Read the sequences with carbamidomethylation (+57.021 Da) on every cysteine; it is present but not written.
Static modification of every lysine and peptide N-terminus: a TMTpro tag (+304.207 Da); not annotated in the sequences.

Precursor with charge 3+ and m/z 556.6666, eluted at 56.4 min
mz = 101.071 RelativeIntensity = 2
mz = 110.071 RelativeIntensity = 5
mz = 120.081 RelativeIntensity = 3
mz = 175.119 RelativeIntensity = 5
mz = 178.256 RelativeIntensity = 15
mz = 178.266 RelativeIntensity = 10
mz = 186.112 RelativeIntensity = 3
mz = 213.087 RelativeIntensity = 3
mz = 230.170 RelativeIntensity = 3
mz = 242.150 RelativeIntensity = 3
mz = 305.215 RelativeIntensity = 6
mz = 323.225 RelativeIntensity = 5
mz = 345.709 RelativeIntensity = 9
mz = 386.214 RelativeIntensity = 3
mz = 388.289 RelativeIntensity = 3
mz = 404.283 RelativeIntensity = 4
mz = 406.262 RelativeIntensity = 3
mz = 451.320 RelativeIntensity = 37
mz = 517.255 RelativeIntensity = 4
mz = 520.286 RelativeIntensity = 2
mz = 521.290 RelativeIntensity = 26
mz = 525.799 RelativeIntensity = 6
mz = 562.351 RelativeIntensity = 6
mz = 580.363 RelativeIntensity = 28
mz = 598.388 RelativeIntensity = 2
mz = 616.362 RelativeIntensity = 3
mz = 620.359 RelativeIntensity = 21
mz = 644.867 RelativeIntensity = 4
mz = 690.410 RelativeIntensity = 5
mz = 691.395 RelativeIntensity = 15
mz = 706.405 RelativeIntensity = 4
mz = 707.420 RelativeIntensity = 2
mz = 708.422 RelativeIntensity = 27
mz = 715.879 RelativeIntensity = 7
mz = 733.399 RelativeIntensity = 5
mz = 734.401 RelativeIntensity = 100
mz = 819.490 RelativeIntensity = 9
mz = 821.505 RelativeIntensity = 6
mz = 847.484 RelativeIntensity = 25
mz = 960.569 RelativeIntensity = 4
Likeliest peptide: TDVNILQEK
Probability correct: 0.99
Modifications: only the fixed ones; Formula: C61[13C]14H128N14[15N]4O23; Precursor mass error: +1.7 ppm; From protein: Dystrophin (Dmd, P11531); Organism: Mus musculus
Fragment matches: 451.320 y1; 580.363 y2; 708.422 y3; 821.505 y4; 406.262 b1; 521.290 b2; 620.359 b3; 734.401 b4; 847.484 b5; 960.569 b6; 562.351 y2-H2O; 690.410 y3-H2O; 691.395 y3-NH3; 345.709 y3-H2O(2+); 706.405 a4; 819.490 a5; 242.150 internal LQ; 101.071 imm(Q); 305.215 whole tag

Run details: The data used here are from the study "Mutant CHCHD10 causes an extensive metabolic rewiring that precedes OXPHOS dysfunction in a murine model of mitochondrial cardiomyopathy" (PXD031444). Organism(s): Mus musculus. Conditions of this sample: material: heart. The digest was prepared with trypsin. The instrument in this experiment was Orbitrap Fusion Lumos; ions were fragmented by HCD.